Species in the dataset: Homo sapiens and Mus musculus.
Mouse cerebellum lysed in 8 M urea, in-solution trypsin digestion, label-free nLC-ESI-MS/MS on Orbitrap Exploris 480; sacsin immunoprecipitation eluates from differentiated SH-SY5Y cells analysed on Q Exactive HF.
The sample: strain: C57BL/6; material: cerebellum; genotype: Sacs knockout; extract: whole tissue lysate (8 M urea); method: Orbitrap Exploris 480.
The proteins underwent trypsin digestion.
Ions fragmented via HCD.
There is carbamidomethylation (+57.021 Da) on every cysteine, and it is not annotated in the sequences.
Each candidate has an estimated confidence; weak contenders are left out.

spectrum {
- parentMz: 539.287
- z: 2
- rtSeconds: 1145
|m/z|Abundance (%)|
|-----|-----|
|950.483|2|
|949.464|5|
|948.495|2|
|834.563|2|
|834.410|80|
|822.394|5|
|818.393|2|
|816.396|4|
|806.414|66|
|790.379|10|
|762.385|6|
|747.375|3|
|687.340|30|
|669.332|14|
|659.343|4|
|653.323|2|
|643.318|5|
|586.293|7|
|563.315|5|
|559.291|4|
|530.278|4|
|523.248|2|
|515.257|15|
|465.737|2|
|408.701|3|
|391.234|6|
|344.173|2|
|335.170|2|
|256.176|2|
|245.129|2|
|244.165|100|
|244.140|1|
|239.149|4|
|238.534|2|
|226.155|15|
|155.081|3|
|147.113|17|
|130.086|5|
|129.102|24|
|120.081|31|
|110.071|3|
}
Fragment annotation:
| m/z | ion |
|---|---|
| 120.081 | imm. F |
| 129.102 | y1-H2O |
| 130.086 | y1-NH3 |
| 147.113 | y1 |
| 226.155 | y2-H2O |
| 239.149 | b2-NH3 |
| 244.140 | int(RS) |
| 244.165 | y2 |
| 245.129 | int(FP) |
| 256.176 | b2 |
| 335.170 | b7-H2O 2+ |
| 344.173 | b7 2+ |
| 391.234 | y3 |
| 408.701 | b8-H2O 2+ |
| 515.257 | b5 |
| 530.278 | precursor-H2O 2+ |
| 563.315 | y5 |
| 586.293 | b6 |
| 659.343 | a7 |
| 669.332 | b7-H2O |
| 687.340 | b7 |
| 806.414 | a8 |
| 816.396 | b8-H2O |
| 822.394 | y8 |
| 834.410 | b8 |
Candidate: VRSGDATFPK
Confidence: 0.99
Mods: none
Chemical formula: C47H76N14O15
Theoretical neutral mass: 1076.5615 Da
Explained intensity: 89%
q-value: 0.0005
Specificity: one end was not made by the enzyme